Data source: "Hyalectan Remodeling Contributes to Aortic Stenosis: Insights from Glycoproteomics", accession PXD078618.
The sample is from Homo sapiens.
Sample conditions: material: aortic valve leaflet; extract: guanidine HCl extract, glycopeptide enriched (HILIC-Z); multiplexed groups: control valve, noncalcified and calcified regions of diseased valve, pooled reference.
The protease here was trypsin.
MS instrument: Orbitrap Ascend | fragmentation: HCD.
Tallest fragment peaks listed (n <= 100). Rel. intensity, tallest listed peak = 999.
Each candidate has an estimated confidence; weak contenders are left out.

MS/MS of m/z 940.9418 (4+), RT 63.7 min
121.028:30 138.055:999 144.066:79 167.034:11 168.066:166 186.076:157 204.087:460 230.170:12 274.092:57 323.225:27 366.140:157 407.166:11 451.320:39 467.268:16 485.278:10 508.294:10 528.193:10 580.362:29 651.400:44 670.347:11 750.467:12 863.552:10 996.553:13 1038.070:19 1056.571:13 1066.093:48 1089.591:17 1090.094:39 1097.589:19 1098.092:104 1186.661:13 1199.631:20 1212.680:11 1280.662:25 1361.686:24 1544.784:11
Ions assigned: 451.320 y1 +K[TMTpro], 580.362 y2 +E, 651.400 y3 +A, 750.467 y4 +V, 863.552 y5 +L, 1212.680 y8 +FSD, 138.055 HexNAc fragment oxonium, 144.066 HexNAc fragment oxonium, 168.066 HexNAc-2H2O oxonium, 186.076 HexNAc-H2O oxonium, 204.087 HexNAc oxonium, 366.140 HexHexNAc oxonium, 528.193 Hex2HexNAc oxonium, 996.553 Y0^2, 1098.092 Y1^2, 1199.631 Y2^2, 1280.662 Y3^2, 1361.686 Y4^2
Candidates:
1. [TMTpro]-NM[Oxidation]TLFSDLVAEK[TMTpro] with an N-glycan of about 1769 Da, composition not settled | 0.90
Neutral mass: 3759.738 Da